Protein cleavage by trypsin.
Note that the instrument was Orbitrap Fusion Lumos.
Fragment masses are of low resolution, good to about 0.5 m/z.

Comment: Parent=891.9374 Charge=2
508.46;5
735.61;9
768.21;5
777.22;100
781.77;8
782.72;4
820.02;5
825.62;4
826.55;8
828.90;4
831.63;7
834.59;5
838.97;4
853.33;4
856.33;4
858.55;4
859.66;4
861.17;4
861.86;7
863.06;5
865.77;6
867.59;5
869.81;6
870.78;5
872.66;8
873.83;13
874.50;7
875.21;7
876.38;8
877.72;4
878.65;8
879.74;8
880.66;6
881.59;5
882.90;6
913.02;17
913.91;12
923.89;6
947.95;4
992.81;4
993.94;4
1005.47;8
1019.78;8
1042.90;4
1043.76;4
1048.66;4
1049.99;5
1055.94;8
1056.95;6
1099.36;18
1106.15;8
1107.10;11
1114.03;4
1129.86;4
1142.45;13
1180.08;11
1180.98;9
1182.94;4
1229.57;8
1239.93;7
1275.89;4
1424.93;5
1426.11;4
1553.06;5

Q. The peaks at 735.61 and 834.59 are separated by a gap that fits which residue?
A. The distance between the peaks is 98.98, which fits the residue mass of valine (V), 99.07.

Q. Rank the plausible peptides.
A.
1. TEPTDGYNAVQVGYLR [99%]

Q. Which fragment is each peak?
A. 508.46 = y4; 735.61 = y6 +QV; 834.59 = y7 +V; 1019.78 = y9 +NA; 1182.94 = y10 +Y; 1239.93 = y11 +G; 1553.06 = y14 +PTD; 777.22 = y14++; 878.65 = b8; 1048.66 = b10 +AV; 1275.89 = b12 +QV

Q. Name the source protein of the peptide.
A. Large ribosomal subunit protein uL3c (SELMODRAFT_430901, D8TAW5), residues 45 to 60; it is shared, with other genes numbering 1.

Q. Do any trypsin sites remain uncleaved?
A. None.

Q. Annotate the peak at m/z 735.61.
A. m/z 735.61 = y6; the last 6 residues (QVGYLR), charge 1+.

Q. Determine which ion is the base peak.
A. You are looking at y14++ at m/z 777.22, which corresponds to the last 14 residues (PTDGYNAVQVGYLR), charge 2+.